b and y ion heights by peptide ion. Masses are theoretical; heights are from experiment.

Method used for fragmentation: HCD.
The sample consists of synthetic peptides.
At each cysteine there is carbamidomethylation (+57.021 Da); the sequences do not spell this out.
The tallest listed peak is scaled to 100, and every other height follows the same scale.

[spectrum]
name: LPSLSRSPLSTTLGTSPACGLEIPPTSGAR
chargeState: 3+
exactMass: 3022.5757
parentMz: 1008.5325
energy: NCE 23
|m/z (Th)|Abund|Annotation|
|-----|-----|-----|
|175.119|5|y1|
|211.144|3|b2|
|298.176|3|b3|
|343.185|23|y7(2+)|
|390.210|3|y4|
|588.310|6|y6|
|620.848|6|b12(2+)|
|685.363|100|y7|
|705.901|5|b14(2+)|
|713.361|25|y14(2+)|
|741.425|3|b7|
|756.425|4|b15(2+)|
|756.877|5|y15(2+)|
|798.447|14|y8|
|799.941|6|b16(2+)|
|835.912|3|y17(2+)|
|838.478|2|b8|
|883.986|5|b18(2+)|
|927.489|21|y9|
|951.562|6|b9|
|964.001|4|b19(2+)|
|992.512|3|b20(2+)|
|1038.594|3|b10|
|1040.573|5|y10|
|1049.054|7|b21(2+)|
|1097.595|16|y11|
|1113.575|22|b22(2+)|
|1139.642|4|b11|
|1170.117|20|b23(2+)|
|1240.690|3|b12|
|1257.626|9|y12|
|1328.663|5|y13|
|1353.774|9|b13|
|1425.715|23|y14|
|1511.843|6|b15|
|1512.748|5|y15|
|1598.875|13|b16|
|1670.817|4|y17|

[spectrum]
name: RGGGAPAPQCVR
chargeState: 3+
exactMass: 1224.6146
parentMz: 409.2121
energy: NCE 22
|m/z (Th)|Abund|Annotation|
|-----|-----|-----|
|175.119|4|y1|
|200.109|1|b5(2+)|
|248.635|33|b6(2+)|
|274.187|1|y2|
|284.154|4|b7(2+)|
|328.173|1|b4|
|330.168|100|y5(2+)|
|399.210|70|b5|
|414.213|4|y7(2+)|
|434.218|11|y3|
|496.263|1|b6|
|562.277|15|y4|
|567.300|57|b7|
|659.329|68|y5|
|730.366|4|y6|
|792.411|1|b9|

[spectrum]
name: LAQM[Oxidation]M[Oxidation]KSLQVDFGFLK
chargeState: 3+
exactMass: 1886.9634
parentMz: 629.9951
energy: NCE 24
|m/z (Th)|Abund|Annotation|
|-----|-----|-----|
|147.113|26|y1|
|185.128|88|b2|
|260.197|16|y2|
|306.181|1|y5(2+)|
|313.187|33|b3|
|363.695|2|y6(2+)|
|368.180|7|b6(2+)|
|407.265|5|y3|
|411.696|44|b7(2+)|
|413.229|16|y7(2+)|
|460.222|18|b4|
|464.287|21|y4|
|468.238|62|b8(2+)|
|477.258|39|y8(2+)|
|532.267|100|b9(2+)|
|533.800|12|y9(2+)|
|577.316|2|y10(2+)|
|581.802|45|b10(2+)|
|607.258|10|b5|
|611.355|57|y5|
|639.315|27|b11(2+)|
|641.364|16|y11(2+)|
|712.849|3|b12(2+)|
|714.881|25|y12(2+)|
|726.382|89|y6|
|735.353|6|b6|
|741.360|9|b13(2+)|
|788.399|74|y13(2+)|
|814.894|6|b14(2+)|
|822.385|14|b7|
|825.451|93|y7|
|852.428|76|y14(2+)|
|871.436|5|b15(2+)|
|887.947|46|y15(2+)|
|935.469|18|b8|
|953.509|50|y8|
|1063.527|6|b9|
|1066.593|7|y9|
|1153.625|5|y10|
|1281.720|1|y11|

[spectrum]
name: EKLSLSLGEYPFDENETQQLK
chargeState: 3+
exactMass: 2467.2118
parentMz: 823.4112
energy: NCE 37
|m/z (Th)|Abund|Annotation|
|-----|-----|-----|
|147.113|72|y1|
|258.145|51|b2|
|260.197|36|y2|
|371.229|80|b3|
|388.255|39|y3|
|458.261|21|b4|
|516.314|24|y4|
|571.345|20|b5|
|617.362|100|y5|
|674.823|28|y11(2+)|
|746.404|40|y6|
|860.447|63|y7|
|957.525|52|b9|
|989.490|45|y8|
|1104.517|69|y9|
|1120.589|23|b10|
|1251.585|48|y10|
|1348.638|30|y11|

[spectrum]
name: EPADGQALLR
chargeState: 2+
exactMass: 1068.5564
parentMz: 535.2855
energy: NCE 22
|m/z (Th)|Abund|Annotation|
|-----|-----|-----|
|175.119|63|y1|
|227.103|3|b2|
|288.203|91|y2|
|298.140|1|b3|
|300.695|1|y5(2+)|
|329.206|2|y6(2+)|
|386.719|5|y7(2+)|
|401.287|62|y3|
|413.167|1|b4|
|422.238|45|y8(2+)|
|470.764|18|y9(2+)|
|472.324|100|y4|
|598.247|1|b6|
|600.383|23|y5|
|657.404|68|y6|
|772.431|34|y7|
|782.368|1|b8|
|843.468|27|y8|
|895.452|1|b9|
|940.521|1|y9|